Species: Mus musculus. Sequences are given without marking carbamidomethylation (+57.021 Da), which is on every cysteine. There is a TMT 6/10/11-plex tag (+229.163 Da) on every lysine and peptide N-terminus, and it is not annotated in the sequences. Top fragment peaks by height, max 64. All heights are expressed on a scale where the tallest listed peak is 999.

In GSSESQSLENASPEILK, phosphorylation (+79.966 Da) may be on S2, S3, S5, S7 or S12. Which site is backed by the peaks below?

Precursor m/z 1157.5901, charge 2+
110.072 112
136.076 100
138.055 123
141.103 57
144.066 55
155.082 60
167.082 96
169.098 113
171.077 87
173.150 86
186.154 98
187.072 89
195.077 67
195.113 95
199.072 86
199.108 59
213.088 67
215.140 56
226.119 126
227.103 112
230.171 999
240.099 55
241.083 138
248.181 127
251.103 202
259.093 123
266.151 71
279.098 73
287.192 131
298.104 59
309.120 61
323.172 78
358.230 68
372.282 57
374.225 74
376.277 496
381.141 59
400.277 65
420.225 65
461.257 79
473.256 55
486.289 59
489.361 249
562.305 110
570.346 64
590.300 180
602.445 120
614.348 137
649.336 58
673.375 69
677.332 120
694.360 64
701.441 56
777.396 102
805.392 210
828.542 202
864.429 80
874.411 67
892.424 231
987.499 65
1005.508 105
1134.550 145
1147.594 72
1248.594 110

The modification lies on S12, hence GSSESQSLENAS(+79.97)PEILK. Ion(s) b7 at 892.424, b9 at 1134.550 and b10 at 1248.594: match for S12, no match for S7. The evidence from b6 at 805.392, b7 at 892.424 and b9 at 1134.550 fits S12 and not S5. Putting the modification on S12 matches b4 at 590.300, b6 at 805.392 and b7 at 892.424; putting it on S3 does not.

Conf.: confident
Interpreted peaks:
intact tag: 230.171
b1: 287.192
b2: 374.225
y1: 376.277
b3: 461.257
y2: 489.361
a4: 562.305
b4: 590.300
y3: 602.445
a5: 649.336
b5: 677.332
a6: 777.396
b6: 805.392
y5: 828.542
a7: 864.429
b7-H2O: 874.411
b7: 892.424
b8-H2O: 987.499
b8: 1005.508
b9: 1134.550
b10: 1248.594